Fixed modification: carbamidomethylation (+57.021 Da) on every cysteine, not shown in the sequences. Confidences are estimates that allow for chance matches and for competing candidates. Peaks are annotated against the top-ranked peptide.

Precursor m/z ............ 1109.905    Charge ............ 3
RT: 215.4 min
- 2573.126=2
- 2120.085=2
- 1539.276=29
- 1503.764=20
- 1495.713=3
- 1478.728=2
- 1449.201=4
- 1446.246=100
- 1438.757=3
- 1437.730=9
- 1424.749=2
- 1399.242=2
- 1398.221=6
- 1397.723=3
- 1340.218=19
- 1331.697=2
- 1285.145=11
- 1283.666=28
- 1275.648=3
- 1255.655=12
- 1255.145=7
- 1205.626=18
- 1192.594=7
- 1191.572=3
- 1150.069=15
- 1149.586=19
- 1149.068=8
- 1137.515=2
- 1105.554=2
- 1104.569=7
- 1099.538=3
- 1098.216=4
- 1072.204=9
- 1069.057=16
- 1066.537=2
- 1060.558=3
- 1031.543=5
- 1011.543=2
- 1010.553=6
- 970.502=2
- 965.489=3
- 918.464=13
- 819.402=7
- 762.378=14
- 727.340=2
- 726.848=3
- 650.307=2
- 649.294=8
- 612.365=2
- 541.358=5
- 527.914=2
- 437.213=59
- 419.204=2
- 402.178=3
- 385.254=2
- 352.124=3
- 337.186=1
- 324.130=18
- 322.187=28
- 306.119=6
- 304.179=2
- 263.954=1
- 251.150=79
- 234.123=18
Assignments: 385.254 is y3 +PIR; 541.358 is y4 +R; 612.365 is y10++; 1069.057 is y18++; 1149.068 is y19++ +C; 1205.626 is y20++ +L; 1255.145 is y21++ +V; 1283.666 is y22++ +G; 1340.218 is y23++ +L; 1397.723 is y24++ +D; 1446.246 is y25++ +P; 1503.764 is y26++ +D; 1539.276 is y27++ +A; 1072.204 is y28+++ +H; 251.150 is b2 +LH; 322.187 is b3 +A; 437.213 is b4 +D; 649.294 is b6 +PD; 762.378 is b7 +L; 819.402 is b8 +G; 918.464 is b9 +V; 1031.543 is b10 +L; 1191.572 is b11 +C; 1011.543 is y17-H2O++; 2120.085 is y18-NH3; 1060.558 is y18-NH3++; 1331.697 is y23-NH3++; 1437.730 is y25-NH3++; 304.179 is b3-H2O; 419.204 is b4-H2O; 1192.594 is b22-H2O++; 324.130 is internal HAD; 402.178 is internal CQL; 1255.655 is y21++ 13C; 1398.221 is y24++ 13C
Leading candidate: LHADPDLGVLCPTGCQLQEALLQQERPIR
Probability: 0.90
Mods: only the fixed ones; Explained intensity: 80%; From protein: Fibrinogen beta chain (FGB, P02675); Protein positions: 96-124; Measured neutral mass: 3326.693 Da

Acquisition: Sample origin: Homo sapiens. Sample details: material: peripheral blood mononuclear cell nuclear extract; treatment: none (nuclear proteome); extract: nuclear extract, FASP digest; method: label-free, UPS2 spike-in. Precursors were fragmented using HCD.